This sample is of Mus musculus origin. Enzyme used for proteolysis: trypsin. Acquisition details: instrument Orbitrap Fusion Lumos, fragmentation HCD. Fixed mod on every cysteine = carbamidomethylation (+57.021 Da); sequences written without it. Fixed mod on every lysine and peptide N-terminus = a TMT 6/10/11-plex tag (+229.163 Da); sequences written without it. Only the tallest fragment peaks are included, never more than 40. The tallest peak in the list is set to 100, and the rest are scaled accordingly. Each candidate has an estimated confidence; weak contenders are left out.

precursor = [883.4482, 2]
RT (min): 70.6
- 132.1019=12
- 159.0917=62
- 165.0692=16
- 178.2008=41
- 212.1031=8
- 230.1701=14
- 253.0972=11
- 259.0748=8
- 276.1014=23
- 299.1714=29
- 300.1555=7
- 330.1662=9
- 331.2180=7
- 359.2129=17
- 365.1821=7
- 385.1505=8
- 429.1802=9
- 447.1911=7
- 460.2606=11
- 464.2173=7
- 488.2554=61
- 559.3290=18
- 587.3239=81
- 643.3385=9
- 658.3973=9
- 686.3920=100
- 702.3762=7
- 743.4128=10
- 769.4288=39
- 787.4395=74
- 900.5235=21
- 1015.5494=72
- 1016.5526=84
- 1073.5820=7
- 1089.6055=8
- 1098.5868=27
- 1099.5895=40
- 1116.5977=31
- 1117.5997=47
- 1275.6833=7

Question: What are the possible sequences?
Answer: EEVVTIDTWM[Oxidation]QGL (prob. 99%)

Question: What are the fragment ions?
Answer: 132.1019: y1 | 159.0917: immonium W | 230.1701: tag ion | 276.1014: int. M[Oxidation]Q | 299.1714: y3-H2O | 300.1555: y3-NH3 | 330.1662: int. TID | 331.2180: a1 | 359.2129: b1 | 447.1911: y4-NH3 | 460.2606: a2 | 464.2173: y4 | 488.2554: b2 | 559.3290: a3 | 587.3239: b3 | 658.3973: a4 | 686.3920: b4 | 769.4288: b5-H2O | 787.4395: b5 | 900.5235: b6 | 1015.5494: b7 | 1016.5526: b7 isotope | 1098.5868: b8-H2O | 1116.5977: b8

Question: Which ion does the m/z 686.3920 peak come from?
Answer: m/z 686.3920 is b4: the first 4 residues (EEVV), charge 1+.

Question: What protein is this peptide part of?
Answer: Glutathione S-transferase P 2 (Gstp2, P46425), residues 31 to 43 (other genes whose proteins hold it: 1).

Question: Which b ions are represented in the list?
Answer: b1, b2, b3, b4, b5, b6, b7 and b8.

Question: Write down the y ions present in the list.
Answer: y1 and y4.